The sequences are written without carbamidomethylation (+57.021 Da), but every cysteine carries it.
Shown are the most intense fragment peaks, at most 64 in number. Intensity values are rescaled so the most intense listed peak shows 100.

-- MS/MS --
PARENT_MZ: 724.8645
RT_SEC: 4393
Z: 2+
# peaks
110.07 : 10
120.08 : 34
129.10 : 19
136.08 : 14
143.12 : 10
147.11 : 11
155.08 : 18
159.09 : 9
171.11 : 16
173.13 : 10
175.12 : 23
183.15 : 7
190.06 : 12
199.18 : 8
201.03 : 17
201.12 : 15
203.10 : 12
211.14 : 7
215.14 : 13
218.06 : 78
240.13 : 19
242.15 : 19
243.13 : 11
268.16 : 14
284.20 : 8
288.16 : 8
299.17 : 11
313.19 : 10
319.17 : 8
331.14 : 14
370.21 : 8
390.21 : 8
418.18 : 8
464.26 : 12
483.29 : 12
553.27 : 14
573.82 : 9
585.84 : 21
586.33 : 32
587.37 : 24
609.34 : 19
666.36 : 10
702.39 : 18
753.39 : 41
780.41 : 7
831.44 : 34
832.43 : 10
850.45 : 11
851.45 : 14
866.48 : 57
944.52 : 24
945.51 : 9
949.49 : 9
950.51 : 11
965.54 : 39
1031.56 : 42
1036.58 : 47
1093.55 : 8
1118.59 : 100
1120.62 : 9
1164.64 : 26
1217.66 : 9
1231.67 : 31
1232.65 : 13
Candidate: GCISSLEDWILR
Match probability: 99%
PTMs: only the fixed ones; Elemental formula: C63H101N17O20S; Theoretical neutral mass: 1447.7129 Da; Precursor mass error: +1.0 ppm; Matched intensity: 36%; Cleavages seen: 8 of 11; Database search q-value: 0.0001; Source protein: Tetraspanin (cd82b, Q7T2E0); Neutral mass: 1447.714 Da; Order not shown by the fragments: G1-C2, W9-L11
Peak annotations: immonium W = 159.09, y1 = 175.12, a2 = 190.06, b2 = 218.06, internal-ISS = 288.16, b3 = 331.14, b4 = 418.18, y7-NH3²⁺ = 464.26, y4 = 587.37, y5 = 702.39, y6 = 831.44, y7 = 944.52, y8 = 1031.56, y9 = 1118.59, y10 = 1231.67

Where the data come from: Species of origin: Danio rerio. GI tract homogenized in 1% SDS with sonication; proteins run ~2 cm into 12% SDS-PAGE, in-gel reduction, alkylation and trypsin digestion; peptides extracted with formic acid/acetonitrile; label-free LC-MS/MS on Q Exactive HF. Experimental condition: material: gastrointestinal tract. The peptides result from digestion with trypsin. Data were collected with HCD fragmentation on Q Exactive HF.